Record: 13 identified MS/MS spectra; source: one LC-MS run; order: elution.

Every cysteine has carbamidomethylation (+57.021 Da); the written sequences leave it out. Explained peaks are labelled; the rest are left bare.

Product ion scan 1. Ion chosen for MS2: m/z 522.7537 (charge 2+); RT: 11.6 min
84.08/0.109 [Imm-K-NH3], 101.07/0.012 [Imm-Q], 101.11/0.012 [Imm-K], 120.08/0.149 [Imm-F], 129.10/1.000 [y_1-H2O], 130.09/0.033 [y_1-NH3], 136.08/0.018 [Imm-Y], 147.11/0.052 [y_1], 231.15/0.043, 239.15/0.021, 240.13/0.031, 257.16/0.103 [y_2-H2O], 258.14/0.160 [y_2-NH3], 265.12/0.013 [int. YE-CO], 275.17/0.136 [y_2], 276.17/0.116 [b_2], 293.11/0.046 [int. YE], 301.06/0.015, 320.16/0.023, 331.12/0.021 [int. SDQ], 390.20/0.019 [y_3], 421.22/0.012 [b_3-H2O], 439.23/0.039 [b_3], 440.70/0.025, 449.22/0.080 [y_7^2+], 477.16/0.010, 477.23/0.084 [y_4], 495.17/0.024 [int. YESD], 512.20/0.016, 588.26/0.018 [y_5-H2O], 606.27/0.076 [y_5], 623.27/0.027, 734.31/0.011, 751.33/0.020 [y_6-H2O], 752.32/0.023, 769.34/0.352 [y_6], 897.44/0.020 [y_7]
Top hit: FKYESDQK
How sure: secure

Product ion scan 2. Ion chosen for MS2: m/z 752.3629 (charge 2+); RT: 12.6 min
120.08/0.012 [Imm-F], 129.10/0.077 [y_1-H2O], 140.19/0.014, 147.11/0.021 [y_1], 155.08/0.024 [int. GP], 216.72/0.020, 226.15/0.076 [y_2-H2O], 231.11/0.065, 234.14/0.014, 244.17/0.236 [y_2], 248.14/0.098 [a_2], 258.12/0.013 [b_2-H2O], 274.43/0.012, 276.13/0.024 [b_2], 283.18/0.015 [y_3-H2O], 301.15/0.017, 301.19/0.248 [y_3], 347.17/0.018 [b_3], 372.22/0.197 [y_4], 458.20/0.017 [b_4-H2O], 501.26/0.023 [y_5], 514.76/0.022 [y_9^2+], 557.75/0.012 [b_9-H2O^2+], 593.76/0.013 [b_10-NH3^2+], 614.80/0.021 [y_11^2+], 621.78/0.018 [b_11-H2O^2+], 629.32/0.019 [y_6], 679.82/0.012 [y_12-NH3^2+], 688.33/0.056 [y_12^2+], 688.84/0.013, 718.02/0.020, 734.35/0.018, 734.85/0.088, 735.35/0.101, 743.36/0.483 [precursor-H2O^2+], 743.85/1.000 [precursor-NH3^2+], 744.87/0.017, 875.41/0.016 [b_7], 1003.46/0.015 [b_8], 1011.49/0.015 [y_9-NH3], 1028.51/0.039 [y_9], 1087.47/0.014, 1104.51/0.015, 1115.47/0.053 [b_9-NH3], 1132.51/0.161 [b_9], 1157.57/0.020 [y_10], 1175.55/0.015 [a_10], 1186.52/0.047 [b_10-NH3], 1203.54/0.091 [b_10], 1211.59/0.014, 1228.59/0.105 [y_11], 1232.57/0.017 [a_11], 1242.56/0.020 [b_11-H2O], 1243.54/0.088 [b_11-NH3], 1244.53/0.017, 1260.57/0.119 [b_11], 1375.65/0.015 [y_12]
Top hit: QFAENREQEAGPK
How sure: secure

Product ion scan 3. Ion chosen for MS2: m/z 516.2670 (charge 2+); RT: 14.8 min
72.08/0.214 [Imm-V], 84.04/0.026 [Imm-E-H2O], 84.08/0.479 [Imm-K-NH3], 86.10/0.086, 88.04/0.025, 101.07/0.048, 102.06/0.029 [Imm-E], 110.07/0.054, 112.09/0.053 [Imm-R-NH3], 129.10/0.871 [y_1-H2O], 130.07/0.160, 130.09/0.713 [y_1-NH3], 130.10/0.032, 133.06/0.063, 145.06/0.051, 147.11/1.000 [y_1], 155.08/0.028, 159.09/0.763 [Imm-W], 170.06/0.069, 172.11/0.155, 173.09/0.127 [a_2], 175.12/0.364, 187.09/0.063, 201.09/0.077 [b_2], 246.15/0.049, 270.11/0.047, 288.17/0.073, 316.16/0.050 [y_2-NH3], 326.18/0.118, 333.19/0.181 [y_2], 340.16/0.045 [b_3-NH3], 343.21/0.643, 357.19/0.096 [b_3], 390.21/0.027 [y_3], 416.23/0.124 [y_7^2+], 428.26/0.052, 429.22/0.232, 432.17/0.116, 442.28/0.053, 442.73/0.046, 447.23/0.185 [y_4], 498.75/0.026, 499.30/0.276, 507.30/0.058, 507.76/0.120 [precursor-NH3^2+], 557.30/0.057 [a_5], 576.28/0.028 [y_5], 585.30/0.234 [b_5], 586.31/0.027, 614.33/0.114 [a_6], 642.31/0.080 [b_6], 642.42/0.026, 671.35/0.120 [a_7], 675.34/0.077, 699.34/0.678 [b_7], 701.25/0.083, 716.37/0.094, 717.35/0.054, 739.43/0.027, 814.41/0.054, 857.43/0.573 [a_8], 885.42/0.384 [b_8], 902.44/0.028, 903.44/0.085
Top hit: AERVEGGWK
How sure: secure

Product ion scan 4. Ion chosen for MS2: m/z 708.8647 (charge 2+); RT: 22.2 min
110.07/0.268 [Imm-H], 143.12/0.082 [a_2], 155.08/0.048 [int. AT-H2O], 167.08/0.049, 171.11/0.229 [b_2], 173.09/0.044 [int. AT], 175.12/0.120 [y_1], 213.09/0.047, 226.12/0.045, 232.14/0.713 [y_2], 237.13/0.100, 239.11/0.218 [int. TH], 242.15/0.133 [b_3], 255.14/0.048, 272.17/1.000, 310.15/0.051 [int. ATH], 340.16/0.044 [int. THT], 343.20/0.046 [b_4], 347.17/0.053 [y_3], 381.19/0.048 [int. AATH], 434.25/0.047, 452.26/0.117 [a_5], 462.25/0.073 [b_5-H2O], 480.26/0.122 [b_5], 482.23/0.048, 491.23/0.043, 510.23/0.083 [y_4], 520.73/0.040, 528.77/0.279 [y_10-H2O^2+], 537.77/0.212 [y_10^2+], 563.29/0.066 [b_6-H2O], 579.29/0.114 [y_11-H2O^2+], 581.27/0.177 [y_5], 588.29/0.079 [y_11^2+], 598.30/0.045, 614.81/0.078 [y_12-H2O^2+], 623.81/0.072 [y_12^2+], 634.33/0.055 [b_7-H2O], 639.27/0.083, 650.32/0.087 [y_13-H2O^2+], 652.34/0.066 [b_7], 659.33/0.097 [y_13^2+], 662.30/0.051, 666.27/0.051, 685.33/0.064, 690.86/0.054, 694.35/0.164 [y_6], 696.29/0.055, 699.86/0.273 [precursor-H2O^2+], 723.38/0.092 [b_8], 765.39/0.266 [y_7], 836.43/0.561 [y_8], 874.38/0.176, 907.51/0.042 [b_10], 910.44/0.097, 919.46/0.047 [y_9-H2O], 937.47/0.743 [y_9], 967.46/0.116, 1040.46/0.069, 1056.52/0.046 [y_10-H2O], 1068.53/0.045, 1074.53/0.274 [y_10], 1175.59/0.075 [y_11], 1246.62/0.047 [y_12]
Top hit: VAATHTAALAYDGR
How sure: secure

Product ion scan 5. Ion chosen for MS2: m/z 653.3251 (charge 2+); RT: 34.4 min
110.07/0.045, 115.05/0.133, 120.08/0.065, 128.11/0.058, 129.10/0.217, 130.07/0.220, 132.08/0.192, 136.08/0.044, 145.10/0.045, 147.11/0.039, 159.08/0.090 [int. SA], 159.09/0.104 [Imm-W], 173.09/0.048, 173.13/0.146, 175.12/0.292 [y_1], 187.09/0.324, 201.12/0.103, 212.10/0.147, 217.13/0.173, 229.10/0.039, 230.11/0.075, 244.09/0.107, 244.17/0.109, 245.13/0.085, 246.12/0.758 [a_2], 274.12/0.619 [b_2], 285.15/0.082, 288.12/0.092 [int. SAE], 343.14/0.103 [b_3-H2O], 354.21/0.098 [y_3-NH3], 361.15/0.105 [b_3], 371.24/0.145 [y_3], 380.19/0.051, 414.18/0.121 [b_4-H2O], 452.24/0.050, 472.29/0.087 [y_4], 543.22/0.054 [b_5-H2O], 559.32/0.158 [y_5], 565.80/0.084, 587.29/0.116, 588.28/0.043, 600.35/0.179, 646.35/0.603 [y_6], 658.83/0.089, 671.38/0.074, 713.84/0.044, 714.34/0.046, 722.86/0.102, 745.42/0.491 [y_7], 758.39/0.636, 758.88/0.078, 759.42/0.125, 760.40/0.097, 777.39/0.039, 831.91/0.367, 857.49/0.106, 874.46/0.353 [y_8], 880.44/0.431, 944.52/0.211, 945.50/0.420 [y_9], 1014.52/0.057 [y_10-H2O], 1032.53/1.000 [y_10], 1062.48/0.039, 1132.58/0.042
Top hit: SWSAEVSSTPVR
How sure: secure

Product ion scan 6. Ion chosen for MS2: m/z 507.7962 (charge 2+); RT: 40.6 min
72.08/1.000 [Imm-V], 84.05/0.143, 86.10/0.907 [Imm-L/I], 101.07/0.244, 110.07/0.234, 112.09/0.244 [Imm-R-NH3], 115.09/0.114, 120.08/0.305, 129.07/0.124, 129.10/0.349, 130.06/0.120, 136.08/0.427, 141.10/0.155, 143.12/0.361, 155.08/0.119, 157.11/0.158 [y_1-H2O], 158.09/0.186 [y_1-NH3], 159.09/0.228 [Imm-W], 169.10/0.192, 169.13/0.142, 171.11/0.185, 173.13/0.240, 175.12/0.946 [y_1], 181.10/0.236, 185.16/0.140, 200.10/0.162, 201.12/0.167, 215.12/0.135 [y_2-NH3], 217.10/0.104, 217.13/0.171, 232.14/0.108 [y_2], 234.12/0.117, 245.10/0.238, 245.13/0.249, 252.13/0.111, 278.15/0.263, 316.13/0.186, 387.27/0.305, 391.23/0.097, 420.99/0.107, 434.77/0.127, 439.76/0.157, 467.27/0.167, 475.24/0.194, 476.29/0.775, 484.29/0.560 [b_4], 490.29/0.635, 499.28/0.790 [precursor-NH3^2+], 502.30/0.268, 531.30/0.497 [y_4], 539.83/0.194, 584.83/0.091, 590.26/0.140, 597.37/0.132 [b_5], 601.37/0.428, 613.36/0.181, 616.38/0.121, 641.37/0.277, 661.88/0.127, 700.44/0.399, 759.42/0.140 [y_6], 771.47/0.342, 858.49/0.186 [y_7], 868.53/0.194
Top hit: RVLDLWGR
How sure: secure
Likely co-fragmented peptide: M[Oxidation]PAVVDLVR (2+, m/z 508.28): 245.10 [b_2], 316.13 [b_3], 387.27 [y_3], 502.30 [y_4], 601.37 [y_5], 700.44 [y_6], 771.47 [y_7], 868.53 [y_8]

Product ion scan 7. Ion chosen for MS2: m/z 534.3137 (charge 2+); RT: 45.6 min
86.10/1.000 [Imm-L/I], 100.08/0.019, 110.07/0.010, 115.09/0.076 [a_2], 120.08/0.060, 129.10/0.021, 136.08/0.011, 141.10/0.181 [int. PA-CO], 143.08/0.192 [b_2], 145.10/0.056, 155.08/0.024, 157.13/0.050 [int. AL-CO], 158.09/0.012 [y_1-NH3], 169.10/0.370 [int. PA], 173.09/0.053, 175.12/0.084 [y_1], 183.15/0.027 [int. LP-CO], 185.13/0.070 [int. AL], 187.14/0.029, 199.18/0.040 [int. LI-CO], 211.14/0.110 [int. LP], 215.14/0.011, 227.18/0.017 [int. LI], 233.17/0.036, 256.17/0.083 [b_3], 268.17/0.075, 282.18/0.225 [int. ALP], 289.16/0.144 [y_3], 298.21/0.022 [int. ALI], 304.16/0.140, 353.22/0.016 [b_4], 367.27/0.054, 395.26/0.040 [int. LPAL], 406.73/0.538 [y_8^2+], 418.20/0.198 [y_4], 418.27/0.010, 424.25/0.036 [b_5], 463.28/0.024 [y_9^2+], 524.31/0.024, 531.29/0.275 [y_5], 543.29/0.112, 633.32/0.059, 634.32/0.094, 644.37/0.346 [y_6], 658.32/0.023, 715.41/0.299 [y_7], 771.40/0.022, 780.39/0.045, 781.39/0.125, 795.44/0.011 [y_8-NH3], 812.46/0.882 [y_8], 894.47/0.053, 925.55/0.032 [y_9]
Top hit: AALPALIEGGR
How sure: secure

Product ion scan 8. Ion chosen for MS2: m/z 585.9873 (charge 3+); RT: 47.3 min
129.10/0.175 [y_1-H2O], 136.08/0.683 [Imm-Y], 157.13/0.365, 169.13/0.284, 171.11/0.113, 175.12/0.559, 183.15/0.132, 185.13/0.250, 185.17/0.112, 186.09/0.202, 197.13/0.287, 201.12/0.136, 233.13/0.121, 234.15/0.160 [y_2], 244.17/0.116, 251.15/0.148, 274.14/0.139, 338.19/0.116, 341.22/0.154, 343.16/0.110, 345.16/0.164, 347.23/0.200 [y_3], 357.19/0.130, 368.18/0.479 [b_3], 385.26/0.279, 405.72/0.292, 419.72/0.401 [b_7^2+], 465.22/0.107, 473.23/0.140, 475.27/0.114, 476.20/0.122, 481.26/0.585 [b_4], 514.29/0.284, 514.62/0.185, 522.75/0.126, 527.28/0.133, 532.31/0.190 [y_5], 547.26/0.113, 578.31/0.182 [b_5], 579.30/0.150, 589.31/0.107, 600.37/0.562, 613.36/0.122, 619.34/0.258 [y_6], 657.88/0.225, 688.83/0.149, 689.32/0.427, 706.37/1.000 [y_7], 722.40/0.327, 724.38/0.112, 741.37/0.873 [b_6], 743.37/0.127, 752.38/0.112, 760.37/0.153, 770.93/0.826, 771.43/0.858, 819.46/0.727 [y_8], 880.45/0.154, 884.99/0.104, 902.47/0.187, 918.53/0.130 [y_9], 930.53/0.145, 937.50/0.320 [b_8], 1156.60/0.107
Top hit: MVHLPYPVISSGQLSK
How sure: secure

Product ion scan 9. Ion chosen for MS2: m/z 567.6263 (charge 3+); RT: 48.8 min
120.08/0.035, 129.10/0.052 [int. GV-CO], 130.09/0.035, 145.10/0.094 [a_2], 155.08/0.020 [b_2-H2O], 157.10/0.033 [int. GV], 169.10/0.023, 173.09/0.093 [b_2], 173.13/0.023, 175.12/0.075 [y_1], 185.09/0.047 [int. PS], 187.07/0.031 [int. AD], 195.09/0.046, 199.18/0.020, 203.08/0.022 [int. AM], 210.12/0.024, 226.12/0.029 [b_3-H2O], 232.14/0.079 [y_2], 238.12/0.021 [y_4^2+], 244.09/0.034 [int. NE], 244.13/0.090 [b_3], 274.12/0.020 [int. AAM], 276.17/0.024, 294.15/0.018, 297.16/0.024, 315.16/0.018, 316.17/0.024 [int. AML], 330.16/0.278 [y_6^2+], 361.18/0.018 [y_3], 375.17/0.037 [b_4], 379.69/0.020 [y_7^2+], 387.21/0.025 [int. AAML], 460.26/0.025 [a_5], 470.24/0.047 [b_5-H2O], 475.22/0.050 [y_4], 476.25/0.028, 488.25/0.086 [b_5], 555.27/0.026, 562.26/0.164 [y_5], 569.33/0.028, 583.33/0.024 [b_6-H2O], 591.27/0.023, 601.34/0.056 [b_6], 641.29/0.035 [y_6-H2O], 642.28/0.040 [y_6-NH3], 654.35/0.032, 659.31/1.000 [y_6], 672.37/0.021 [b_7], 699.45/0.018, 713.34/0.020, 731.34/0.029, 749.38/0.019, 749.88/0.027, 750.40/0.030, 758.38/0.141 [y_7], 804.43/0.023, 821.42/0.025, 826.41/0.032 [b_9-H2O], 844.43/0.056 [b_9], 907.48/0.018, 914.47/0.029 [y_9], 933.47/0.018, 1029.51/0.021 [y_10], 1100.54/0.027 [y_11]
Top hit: TAAMLIADGVVPSNEGR
How sure: secure

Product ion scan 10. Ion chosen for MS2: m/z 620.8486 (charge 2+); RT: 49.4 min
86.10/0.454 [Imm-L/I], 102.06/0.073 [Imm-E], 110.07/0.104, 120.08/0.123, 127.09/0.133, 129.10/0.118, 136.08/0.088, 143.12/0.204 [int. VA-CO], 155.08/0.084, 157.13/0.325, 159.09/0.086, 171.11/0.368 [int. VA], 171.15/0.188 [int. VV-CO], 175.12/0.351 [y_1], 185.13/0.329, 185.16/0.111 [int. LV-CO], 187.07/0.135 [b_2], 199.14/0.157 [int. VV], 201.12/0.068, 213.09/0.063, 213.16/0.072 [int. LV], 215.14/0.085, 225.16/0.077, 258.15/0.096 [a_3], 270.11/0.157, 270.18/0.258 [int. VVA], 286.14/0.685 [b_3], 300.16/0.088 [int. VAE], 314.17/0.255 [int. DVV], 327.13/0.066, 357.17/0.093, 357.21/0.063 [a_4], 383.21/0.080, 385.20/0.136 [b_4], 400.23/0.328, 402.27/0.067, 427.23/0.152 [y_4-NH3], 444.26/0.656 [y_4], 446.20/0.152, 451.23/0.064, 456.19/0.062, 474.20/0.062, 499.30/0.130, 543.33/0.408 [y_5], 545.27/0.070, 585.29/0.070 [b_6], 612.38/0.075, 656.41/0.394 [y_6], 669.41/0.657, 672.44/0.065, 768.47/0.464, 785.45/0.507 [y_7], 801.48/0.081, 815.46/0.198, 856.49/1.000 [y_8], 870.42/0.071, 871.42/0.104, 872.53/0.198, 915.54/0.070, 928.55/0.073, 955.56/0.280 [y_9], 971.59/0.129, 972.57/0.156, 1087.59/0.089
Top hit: ADVVAELVPTAR
How sure: secure

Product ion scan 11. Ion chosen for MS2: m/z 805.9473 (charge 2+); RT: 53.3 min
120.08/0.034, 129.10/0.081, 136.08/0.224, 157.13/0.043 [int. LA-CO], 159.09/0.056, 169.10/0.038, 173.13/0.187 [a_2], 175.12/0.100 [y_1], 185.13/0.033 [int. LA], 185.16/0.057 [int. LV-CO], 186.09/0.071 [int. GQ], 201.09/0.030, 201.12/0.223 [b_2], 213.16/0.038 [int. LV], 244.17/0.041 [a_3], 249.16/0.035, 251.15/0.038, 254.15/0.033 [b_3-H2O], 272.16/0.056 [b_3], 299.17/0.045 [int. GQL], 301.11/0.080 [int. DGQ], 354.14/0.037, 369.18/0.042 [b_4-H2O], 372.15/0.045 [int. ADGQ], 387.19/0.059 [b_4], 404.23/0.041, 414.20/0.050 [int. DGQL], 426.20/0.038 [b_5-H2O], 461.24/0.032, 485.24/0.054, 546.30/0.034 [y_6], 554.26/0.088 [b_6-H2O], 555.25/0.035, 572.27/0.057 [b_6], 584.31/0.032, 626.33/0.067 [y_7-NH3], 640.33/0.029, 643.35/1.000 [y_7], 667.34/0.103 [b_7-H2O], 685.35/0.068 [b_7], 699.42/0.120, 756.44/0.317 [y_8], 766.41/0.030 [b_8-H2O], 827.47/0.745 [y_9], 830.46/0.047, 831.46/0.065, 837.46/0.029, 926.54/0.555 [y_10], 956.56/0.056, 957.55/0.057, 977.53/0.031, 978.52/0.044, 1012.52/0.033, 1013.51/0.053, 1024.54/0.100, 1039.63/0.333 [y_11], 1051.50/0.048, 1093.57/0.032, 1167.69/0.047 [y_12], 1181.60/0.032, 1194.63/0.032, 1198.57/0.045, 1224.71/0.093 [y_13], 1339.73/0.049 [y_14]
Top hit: SLADGQLVALPGGGSLR
How sure: secure
Likely co-fragmented peptide: WGGDTNFMPVVGATR (2+, m/z 804.38): 404.23 [y_4], 699.42 [y_7], 830.46 [y_8], 977.53 [y_9]

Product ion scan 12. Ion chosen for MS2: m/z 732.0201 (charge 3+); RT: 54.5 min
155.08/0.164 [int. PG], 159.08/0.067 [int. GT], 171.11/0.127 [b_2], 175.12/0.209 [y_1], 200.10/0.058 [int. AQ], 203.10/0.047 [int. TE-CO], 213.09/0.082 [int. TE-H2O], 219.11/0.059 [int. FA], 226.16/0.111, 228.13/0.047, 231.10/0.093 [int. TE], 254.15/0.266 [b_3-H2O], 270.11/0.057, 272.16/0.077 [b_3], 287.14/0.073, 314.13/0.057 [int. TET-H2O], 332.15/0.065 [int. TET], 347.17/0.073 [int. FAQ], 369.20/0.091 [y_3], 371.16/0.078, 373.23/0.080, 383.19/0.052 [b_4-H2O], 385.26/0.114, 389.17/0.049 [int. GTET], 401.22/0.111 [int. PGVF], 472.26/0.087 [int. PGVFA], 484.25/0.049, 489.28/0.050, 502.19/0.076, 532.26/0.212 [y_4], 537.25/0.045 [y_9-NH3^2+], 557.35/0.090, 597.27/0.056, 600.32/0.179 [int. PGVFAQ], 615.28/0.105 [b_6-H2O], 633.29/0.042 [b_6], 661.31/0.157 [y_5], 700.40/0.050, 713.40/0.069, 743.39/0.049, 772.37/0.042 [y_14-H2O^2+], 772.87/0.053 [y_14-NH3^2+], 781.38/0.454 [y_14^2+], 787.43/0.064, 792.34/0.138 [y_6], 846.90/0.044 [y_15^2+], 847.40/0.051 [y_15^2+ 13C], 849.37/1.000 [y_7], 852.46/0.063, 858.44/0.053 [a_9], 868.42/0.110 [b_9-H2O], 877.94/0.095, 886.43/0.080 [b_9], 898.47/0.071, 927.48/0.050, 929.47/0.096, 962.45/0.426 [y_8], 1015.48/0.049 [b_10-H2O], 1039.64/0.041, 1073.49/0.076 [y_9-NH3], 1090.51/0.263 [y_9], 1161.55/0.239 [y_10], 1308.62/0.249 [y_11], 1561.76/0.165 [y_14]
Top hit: IGTETMPGVFAQIGMEYGHR
How sure: secure

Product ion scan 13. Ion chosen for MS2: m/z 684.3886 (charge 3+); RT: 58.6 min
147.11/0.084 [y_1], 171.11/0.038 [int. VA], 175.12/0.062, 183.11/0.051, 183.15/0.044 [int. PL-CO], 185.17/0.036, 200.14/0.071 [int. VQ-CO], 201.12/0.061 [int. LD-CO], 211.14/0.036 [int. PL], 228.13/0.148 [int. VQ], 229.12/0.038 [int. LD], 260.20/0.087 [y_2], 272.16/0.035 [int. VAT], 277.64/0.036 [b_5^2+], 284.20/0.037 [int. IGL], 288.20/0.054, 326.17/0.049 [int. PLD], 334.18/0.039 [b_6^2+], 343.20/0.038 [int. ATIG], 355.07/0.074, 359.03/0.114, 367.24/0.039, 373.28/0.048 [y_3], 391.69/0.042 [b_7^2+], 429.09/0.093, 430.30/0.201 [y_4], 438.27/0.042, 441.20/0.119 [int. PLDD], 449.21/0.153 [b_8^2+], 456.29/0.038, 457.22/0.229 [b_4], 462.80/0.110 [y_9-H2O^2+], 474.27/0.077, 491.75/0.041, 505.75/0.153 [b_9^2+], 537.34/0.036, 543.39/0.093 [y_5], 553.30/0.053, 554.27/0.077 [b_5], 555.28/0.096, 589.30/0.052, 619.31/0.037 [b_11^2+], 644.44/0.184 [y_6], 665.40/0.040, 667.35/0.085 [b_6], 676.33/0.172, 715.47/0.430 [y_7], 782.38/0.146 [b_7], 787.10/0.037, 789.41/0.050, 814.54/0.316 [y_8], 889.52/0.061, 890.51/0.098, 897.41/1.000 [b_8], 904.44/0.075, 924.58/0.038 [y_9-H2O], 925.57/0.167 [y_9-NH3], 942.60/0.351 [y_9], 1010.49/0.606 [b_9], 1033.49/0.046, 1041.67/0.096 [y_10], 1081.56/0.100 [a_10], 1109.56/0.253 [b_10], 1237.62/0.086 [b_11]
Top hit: NRGEPLDDLVQVATIGLIK
How sure: secure

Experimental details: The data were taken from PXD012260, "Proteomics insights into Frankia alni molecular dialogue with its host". Species sampled: Frankia alni ACN14a. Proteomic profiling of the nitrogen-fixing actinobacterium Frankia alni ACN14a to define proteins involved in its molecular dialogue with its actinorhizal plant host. Sample conditions: strain: ACN14a. Protease for the digest: trypsin. The peptides were measured on Q Exactive.